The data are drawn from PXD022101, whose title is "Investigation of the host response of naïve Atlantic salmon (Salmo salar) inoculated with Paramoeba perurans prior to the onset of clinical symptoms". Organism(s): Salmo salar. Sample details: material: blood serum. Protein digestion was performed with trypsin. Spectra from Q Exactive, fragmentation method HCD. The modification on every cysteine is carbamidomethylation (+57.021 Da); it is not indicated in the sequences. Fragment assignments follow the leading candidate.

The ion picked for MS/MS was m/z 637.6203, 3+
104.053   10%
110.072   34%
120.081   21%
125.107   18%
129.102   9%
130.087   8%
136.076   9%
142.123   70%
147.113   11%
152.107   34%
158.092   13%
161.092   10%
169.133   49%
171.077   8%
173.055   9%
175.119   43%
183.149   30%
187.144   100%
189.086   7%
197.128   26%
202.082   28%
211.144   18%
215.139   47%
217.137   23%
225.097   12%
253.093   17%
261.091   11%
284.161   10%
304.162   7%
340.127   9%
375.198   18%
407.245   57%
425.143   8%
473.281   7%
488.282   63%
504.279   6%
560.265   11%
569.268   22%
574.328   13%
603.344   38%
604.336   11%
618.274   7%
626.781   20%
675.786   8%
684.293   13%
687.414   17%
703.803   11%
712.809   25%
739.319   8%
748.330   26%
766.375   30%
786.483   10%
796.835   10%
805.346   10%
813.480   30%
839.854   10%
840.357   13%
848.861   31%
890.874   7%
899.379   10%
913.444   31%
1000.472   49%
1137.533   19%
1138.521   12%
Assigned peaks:
  110.072 H immonium
  120.081 F immonium
  136.076 Y immonium
  158.092 y1-NH3
  161.092 internal TS-CO
  171.077 internal TS-H2O
  173.055 internal GN[+0.9840]
  175.119 y1
  187.144 a2
  189.086 internal TS
  197.128 b2-H2O
  202.082 internal SN
  215.139 b2
  225.097 internal HS
  253.093 internal DH
  284.161 b3-H2O
  304.162 y2
  340.127 internal DHS
  375.198 y3
  425.143 internal GN[+0.9840]DH
  488.282 y4
  560.265 y9-H2O++
  569.268 y9++
  618.274 y10-NH3++
  626.781 y10++
  675.786 y11-NH3++
  684.293 y11++
  703.803 y12-H2O++
  712.809 y12++
  739.319 y13-H2O++
  748.330 y13++
  766.375 y6
  796.835 y14-NH3++
  805.346 y14++
  839.854 y15-H2O++
  840.357 y15-NH3++
  848.861 y15++
  890.874 y16-NH3++
  899.379 y16++
  913.444 y7
  1000.472 y8
  1137.533 y9
Suggested sequence: LTSNAGN[+0.9840]DHSFYDLAER
Estimated confidence: almost certain
Mods: deamidation on N7
Calculated monoisotopic mass: 1909.8442 Da
Precursor error: -2.7 ppm
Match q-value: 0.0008
Protein's organism: Salmo salar
Precursor neutral mass: 1909.839 Da
Stretches of unproven order: Y12-D13